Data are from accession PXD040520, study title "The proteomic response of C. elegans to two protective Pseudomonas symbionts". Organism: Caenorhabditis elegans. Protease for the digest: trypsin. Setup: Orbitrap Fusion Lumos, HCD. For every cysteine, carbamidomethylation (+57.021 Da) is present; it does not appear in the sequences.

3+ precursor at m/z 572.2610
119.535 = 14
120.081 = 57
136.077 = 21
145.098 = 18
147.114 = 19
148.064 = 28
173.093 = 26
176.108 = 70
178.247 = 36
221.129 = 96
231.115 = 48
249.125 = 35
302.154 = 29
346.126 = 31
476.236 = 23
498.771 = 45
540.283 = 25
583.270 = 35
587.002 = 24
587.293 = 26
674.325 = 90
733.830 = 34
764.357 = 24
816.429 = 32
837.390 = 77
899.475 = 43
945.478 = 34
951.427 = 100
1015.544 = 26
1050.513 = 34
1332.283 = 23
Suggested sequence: FTATEDVNYSTHSSR, confident, 99%
PTMs: none
Error: +1.0 ppm
Bond coverage: 7 of 14
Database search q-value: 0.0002
Precursor neutral mass: 1713.761 Da
Ion assignments: 120.08 = immonium F, 136.08 = immonium Y, 145.10 = int. TA-CO, 173.09 = int. TA, 221.13 = a2, 231.12 = b2-H2O, 249.13 = b2, 302.15 = b3-H2O, 346.13 = int. TED, 583.27 = y10^2, 587.29 = y5, 674.33 = y6, 733.83 = y13^2, 764.36 = b7, 837.39 = y7, 951.43 = y8, 1050.51 = y9